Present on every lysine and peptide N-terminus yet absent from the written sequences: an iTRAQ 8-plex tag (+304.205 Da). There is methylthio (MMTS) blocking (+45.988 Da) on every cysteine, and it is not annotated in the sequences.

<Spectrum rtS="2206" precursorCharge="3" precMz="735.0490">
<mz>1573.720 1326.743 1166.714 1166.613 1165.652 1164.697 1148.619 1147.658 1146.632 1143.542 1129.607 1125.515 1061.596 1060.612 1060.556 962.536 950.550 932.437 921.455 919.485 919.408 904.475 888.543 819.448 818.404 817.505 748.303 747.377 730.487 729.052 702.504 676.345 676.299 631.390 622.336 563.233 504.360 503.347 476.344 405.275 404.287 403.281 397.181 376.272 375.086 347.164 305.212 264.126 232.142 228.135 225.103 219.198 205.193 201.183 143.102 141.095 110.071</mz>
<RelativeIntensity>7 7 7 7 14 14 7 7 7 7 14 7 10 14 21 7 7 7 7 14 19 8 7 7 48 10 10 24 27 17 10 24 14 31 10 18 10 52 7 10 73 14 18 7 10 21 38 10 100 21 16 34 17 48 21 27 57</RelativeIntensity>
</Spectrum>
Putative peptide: VVQVSAGDSHTAALTDDGR [0.99]
Modifications: only the fixed ones; Molecular formula: C84[13C]7H151N28[15N]O34; Monoisotopic mass: 2202.1183 Da; Intensity explained: 53%; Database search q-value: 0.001; Protein: Regulator of chromosome condensation (RCC1, P18754); Organism: Homo sapiens; Measured neutral mass: 2202.125 Da; Order not fixed by the main ion series: Q3-V4, G7-D8, S9-T11, A13-L14, T15-D16, G18-R19
Fragment matches: 232.14 (y2), 404.29 (b1), 110.07 (imm. H), 503.35 (b2), 818.40 (y8), 305.21 (cleaved tag), 730.49 (b4), 747.38 (y7), 228.14 (internal VQ), 347.16 (y3), 397.18 (internal SHTA), 563.23 (y5), 729.05 (precursor-H2O+++), 1060.61 (b8), 1129.61 (b9-H2O), 817.51 (b5), 888.54 (b6), 1125.52 (y11-H2O), 1143.54 (y11)

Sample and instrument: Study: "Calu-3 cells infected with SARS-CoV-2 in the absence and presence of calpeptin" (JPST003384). Sample species: Homo sapiens. Proteins were proteolysed with trypsin. The measurements were made on TripleTOF 5600.